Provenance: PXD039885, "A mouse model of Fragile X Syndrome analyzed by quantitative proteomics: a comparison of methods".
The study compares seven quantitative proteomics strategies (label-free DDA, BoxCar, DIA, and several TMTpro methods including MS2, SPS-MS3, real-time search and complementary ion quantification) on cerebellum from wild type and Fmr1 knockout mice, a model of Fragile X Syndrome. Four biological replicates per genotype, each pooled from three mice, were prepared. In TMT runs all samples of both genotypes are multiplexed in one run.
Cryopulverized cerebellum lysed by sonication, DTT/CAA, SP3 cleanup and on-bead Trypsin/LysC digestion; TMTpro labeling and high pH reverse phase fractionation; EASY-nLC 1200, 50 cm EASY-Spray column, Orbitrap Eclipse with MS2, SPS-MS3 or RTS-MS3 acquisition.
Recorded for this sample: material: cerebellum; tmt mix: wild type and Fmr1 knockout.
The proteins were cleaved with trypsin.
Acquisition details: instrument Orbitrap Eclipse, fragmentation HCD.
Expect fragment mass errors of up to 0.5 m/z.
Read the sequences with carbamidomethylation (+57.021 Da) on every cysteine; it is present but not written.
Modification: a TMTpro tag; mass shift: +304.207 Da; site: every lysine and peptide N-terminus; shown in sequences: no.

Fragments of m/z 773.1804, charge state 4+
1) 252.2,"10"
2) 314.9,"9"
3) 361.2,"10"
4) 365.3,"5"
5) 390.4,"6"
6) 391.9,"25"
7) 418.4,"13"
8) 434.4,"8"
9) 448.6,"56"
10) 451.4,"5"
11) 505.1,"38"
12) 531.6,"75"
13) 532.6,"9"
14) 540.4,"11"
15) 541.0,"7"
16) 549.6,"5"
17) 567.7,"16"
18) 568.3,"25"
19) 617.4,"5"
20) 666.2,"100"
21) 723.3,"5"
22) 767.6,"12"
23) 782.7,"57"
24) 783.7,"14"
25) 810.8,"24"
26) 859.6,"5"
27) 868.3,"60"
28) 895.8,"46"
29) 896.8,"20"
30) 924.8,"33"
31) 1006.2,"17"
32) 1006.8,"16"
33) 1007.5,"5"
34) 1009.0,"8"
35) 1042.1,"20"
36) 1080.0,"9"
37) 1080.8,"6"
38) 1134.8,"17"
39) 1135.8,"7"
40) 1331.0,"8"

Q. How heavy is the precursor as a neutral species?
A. Neutral mass = 4 × (m/z − 1.00728) = 3088.692 Da.

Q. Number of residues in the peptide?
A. Length: 23 residues.

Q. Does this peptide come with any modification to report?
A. No modification to report.

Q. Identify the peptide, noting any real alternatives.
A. {"ILPPGLLAYLDSSDPVPEKDADR": 0.99}

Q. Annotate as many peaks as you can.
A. y7 1134.8; y7²⁺ 568.3; y8²⁺ +V 617.4; y9 +P 1331.0; y9²⁺ 666.2; y12²⁺ +SSD 810.8; y13²⁺ +D 868.3; y14²⁺ +L 924.8; y15²⁺ +Y 1006.2; b1 +I 418.4; b2 +L 531.6; b3²⁺ +P 314.9; b5 +PG 782.7; b5²⁺ 391.9; b6 +L 895.8; b6²⁺ 448.6; b7²⁺ +L 505.1; b8 +A 1080.0; a1 390.4; b2 isotope 532.6; b5 isotope 783.7; b6 isotope 896.8; b8 isotope 1080.8; y7 isotope 1135.8

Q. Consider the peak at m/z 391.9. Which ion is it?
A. The ion at m/z 391.9 is b5²⁺, corresponding to the first 5 residues (ILPPG), charge 2+.

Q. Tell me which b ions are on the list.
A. b1, b2, b3, b5, b6, b7 and b8.

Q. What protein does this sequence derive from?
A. DnaJ heat shock protein family (Hsp40) member C13 (Dnajc13, D4AFX7), residues 655 to 677.